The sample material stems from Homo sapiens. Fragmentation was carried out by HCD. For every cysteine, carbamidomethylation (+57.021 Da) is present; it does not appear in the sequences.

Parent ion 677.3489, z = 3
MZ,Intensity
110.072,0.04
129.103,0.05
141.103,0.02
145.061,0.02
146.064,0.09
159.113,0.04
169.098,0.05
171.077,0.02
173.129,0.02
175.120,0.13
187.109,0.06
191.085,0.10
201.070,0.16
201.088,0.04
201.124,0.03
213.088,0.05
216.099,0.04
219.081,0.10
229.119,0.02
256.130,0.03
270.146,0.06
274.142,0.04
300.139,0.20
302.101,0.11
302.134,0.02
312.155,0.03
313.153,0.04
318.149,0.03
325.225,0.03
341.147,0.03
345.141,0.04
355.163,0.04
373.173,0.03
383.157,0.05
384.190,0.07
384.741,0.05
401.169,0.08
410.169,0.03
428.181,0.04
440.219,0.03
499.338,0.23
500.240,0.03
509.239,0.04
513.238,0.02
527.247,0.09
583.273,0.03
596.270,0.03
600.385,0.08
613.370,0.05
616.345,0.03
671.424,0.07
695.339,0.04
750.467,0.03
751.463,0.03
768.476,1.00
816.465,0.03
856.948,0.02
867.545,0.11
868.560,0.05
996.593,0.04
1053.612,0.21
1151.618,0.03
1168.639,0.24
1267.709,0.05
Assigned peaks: 141.103: internal-PA-CO | 145.061: internal-SG | 159.113: internal-SV-CO | 169.098: internal-PA | 173.129: internal-TV-CO | 175.120: y1 | 187.109: internal-SV | 191.085: a2 | 201.070: b2-H2O | 201.088: internal-AE | 201.124: internal-TV | 216.099: internal-SGA | 219.081: b2 | 229.119: internal-EV | 256.130: internal-SVS-H2O | 270.146: internal-PAT | 274.142: internal-SVS | 300.139: b3-H2O | 302.101: internal-N[Deamidated]GE | 302.134: internal-AET | 318.149: b3 | 325.225: internal-PVK | 345.141: internal-SGAE | 373.173: internal-TVN[Deamidated]G | 384.741: y7^2+ | 401.169: internal-VN[Deamidated]GE | 499.338: y4 | 600.385: y5 | 671.424: y6 | 750.467: y7-H2O | 768.476: y7 | 856.948: y17^2+ | 867.545: y8 | 996.593: y9 | 1053.612: y10 | 1151.618: y11-NH3 | 1168.639: y11 | 1267.709: y12
Putative peptide: MSVSGAETVN[Deamidated]GEVPATPVKR (secure, 99%)
Calculated monoisotopic mass: 2029.0150 Da
Taxon: Homo sapiens